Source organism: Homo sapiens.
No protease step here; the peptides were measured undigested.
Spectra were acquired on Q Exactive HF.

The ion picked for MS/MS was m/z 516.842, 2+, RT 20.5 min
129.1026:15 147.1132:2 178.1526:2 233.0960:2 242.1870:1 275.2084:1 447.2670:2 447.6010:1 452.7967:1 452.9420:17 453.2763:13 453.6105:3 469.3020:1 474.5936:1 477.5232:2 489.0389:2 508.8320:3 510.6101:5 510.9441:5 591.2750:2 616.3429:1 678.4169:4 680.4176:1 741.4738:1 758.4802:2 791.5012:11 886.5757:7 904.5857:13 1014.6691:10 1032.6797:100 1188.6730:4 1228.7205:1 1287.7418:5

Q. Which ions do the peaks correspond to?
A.
129.10 y1-H2O
147.11 y1
242.19 b2
275.21 y2
452.80 y8^2
678.42 y6
758.48 b7
791.50 y7
886.58 b8
904.59 y8
1032.68 prec

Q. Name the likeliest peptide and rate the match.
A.
- KLLSSTKKK, 0.99

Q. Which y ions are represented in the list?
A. y1, y2, y6, y7 and y8.

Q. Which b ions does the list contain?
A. b2, b7 and b8.

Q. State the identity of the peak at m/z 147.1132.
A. The ion y1 accounts for m/z 147.1132: the last residue (K), charge 1+.